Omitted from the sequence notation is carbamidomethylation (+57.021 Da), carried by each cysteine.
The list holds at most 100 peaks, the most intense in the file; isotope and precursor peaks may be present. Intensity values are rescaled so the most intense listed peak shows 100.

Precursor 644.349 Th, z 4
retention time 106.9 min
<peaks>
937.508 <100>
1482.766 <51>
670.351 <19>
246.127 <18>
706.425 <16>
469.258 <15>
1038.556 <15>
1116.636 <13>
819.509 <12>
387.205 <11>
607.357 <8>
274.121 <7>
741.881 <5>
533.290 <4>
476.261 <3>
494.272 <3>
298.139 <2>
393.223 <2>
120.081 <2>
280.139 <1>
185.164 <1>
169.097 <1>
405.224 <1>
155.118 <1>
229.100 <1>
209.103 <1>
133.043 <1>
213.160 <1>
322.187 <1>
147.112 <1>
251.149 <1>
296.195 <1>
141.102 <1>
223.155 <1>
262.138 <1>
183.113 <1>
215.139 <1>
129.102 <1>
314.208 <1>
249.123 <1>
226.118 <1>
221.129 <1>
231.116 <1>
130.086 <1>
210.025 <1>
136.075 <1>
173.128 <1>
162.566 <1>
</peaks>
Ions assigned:
120.081	F immonium
129.102	y1-H2O
130.086	y1-NH3
133.043	a1
141.102	PA-CO internal
147.112	y1
169.097	PA internal
185.164	LV-CO internal
209.103	AH internal
213.160	LV internal
215.139	TL internal
221.129	FT-CO internal
223.155	HL-CO internal
246.127	a2
249.123	FT internal
251.149	HL internal
262.138	y2
274.121	b2
280.139	AAH internal
296.195	LVT-H2O internal
298.139	PAE internal
314.208	LVT internal
322.187	AHL internal
387.205	b3
393.223	LAAH internal
405.224	PAVH internal
469.258	y9 2+
476.261	PAVHA internal
533.290	y5
670.351	y6
741.881	y14 2+
937.508	y9
1038.556	y10
1482.766	y14
Top hit: CLLVTLAAHLPAEFTPAVHASLDK - 90%
Explained intensity: 83%
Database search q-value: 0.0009
Taxon: Homo sapiens
Neutral mass: 2573.367 Da

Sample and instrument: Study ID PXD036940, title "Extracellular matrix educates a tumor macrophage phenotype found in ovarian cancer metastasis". This one is from Homo sapiens. Recorded for this sample: clinical group: ovarian cancer metastasis; extract: ECM enrichment, urea solubilization, trypsin digest. Digested with trypsin. The mass spectrometer was Q Exactive.